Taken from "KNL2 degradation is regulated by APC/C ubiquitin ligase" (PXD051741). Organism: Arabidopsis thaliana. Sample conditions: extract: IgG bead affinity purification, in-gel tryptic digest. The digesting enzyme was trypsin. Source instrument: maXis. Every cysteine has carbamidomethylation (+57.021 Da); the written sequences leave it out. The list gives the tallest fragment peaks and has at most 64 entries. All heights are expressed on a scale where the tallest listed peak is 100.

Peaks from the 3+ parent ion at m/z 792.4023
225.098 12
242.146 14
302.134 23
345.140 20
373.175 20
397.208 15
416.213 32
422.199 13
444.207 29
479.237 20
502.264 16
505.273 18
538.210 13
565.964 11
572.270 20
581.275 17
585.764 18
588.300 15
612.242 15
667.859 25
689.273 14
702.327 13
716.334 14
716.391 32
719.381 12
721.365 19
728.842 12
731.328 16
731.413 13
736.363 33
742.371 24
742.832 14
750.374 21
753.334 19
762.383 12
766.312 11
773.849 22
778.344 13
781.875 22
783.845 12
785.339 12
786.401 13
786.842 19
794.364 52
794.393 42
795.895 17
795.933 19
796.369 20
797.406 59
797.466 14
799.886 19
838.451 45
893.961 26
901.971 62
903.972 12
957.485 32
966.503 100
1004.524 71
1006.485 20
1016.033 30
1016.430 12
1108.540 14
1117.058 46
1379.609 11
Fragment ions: 721.365 y7; 1004.524 y10 +PSV; 667.859 y13^2 +TTK; 838.451 y16^2 +NQV; 966.503 y18^2 +QQ; 1016.033 y19^2 +V; 1117.058 y21^2 +SD; 345.140 b4; 444.207 b5 +V; 572.270 b6 +Q; 893.961 y17-NH3^2; 957.485 y18-H2O^2; 1108.540 y21-NH3^2; 796.369 b8-H2O; 416.213 a5; 786.401 p-H2O^3; 302.134 int(SDV)
Candidate peptides:
#1 AASDVQQNQVTTKPSVSVESTAK	90%
PTMs: none; Theoretical neutral mass: 2374.1976 Da; Precursor error: -5.3 ppm; Explained intensity: 38%; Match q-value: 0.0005; Precursor neutral mass: 2374.185 Da; Order not fixed by the main ion series: S3-D4, N8-V10, T11-K13, P14-V16, S17-K23